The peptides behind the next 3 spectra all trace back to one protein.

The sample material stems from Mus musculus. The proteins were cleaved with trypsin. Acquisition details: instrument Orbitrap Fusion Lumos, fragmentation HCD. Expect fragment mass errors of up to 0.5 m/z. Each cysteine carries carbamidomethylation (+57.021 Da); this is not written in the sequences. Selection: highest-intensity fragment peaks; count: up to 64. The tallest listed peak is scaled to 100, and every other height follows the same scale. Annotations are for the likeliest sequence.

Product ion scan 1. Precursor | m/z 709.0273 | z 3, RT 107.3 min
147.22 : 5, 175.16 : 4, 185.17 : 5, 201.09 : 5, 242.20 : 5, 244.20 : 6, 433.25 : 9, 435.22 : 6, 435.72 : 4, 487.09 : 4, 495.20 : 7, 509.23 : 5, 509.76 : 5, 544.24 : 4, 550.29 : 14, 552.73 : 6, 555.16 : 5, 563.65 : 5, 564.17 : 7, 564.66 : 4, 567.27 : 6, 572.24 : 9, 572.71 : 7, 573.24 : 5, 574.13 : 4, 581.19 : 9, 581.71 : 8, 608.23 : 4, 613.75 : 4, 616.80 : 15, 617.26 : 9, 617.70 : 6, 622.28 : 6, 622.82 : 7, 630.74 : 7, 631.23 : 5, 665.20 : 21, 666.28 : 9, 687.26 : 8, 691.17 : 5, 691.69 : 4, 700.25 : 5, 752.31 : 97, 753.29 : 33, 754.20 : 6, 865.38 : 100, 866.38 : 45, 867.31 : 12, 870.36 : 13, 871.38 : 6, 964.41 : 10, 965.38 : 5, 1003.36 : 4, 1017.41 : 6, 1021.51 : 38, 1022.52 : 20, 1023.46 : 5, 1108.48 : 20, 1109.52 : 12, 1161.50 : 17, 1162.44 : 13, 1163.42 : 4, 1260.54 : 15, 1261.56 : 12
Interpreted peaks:
- 175.16: y(1) +R
- 435.22: y(3) +LF
- 550.29: y(4) +D
- 665.20: y(5) +D
- 752.31: y(6) +S
- 865.38: y(7) +I
- 433.25: y(7)++
- 964.41: y(8) +V
- 1021.51: y(9) +G
- 1108.48: y(10) +S
- 242.20: b(2) +IK
- 870.36: b(8)
- 435.72: b(8)++
- 1017.41: b(9) +F
- 509.23: b(9)++
- 552.73: b(10)++ +S
- 1161.50: b(11) +G
- 581.19: b(11)++
- 1260.54: b(12) +V
- 630.74: b(12)++
- 687.26: b(13)++ +I
- 572.24: b(11)-H2O++
- 666.28: y(5) iso1
- 753.29: y(6) iso1
- 866.38: y(7) iso1
- 871.38: b(8) iso1
- 965.38: y(8) iso1
- 1022.52: y(9) iso1
- 1109.52: y(10) iso1
- 1162.44: b(11) iso1
- 1261.56: b(12) iso1
Possible sequences:
#1 IKQQNSGNFSGVISDDLFR, probability 99%

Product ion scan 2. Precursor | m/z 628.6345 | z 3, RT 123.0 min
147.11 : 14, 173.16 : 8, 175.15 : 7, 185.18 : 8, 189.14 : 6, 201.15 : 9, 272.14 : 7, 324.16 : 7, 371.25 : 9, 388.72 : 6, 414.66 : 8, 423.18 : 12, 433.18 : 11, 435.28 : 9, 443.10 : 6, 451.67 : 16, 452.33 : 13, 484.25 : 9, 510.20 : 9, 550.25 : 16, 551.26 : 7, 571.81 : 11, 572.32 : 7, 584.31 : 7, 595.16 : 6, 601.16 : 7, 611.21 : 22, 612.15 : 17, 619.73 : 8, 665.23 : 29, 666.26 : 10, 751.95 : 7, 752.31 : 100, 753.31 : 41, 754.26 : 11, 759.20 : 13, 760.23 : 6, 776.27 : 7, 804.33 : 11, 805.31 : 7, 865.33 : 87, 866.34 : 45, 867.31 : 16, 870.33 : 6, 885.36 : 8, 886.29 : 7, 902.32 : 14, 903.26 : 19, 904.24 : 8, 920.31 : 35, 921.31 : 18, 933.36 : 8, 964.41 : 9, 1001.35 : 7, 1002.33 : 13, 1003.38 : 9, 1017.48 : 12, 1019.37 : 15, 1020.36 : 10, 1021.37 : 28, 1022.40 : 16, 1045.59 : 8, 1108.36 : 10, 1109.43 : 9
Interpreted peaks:
- 175.15: y(1) +R
- 435.28: y(3) +LF
- 550.25: y(4) +D
- 665.23: y(5) +D
- 752.31: y(6) +S
- 865.33: y(7) +I
- 433.18: y(7)++
- 964.41: y(8) +V
- 1021.37: y(9) +G
- 1108.36: y(10) +S
- 776.27: b(7)
- 920.31: b(9) +SG
- 1019.37: b(10) +V
- 510.20: b(10)++
- 611.21: b(6)-H2O
- 759.20: b(7)-NH3
- 423.18: b(8)-H2O++
- 902.32: b(9)-H2O
- 903.26: b(9)-NH3
- 451.67: b(9)-H2O++
- 1001.35: b(10)-H2O
- 1002.33: b(10)-NH3
- 551.26: y(4) iso1
- 666.26: y(5) iso1
- 753.31: y(6) iso1
- 760.23: b(7)-NH3 iso1
- 866.34: y(7) iso1
- 904.24: b(9)-NH3 iso1
- 921.31: b(9) iso1
- 1003.38: b(10)-NH3 iso1
- 1020.36: b(10) iso1
- 1022.40: y(9) iso1
- 1109.43: y(10) iso1
Possible sequences:
#1 QQNSGNFSGVISDDLFR, probability 99%

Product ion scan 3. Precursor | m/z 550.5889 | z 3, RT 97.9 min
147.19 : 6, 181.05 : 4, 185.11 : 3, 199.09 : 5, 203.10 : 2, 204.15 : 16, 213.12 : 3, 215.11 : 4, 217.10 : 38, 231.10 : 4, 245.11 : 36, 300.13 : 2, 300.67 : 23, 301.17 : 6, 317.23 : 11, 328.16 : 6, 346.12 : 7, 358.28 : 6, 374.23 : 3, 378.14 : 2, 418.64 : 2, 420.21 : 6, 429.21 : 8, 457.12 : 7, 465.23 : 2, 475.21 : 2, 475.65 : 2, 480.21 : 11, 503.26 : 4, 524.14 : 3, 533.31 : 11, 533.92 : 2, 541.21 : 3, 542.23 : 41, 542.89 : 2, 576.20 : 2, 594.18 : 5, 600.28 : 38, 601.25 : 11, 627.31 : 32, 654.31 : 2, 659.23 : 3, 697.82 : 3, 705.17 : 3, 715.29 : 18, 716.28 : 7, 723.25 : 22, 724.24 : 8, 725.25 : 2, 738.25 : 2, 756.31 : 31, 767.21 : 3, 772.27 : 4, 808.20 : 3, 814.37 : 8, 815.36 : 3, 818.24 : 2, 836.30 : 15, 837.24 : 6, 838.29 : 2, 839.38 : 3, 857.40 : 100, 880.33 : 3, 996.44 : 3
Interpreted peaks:
- 374.23: y(3) +AQR
- 503.26: y(4) +E
- 600.28: y(5) +P
- 300.67: y(5)++
- 715.29: y(6) +D
- 814.37: y(7) +V
- 465.23: b(4)
- 594.18: b(5) +E
- 723.25: b(6) +E
- 836.30: b(7) +I
- 738.25: b(13)++
- 576.20: b(5)-H2O
- 601.25: y(5) iso1
- 716.28: y(6) iso1
- 724.24: b(6) iso1
- 815.36: y(7) iso1
- 837.24: b(7) iso1
Possible sequences:
#1 M[+15.9949]GM[+15.9949]LEEIVDPEAQR, probability 99%

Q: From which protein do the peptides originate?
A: Cholesterol side-chain cleavage enzyme, mitochondrial (Cyp11a1, Q9QZ82).

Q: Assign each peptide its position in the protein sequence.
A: IKQQNSGNFSGVISDDLFR (183-201), QQNSGNFSGVISDDLFR (185-201), MGMLEEIVDPEAQR (216-229).

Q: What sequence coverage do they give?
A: They cover 33 of 526 residues (6%).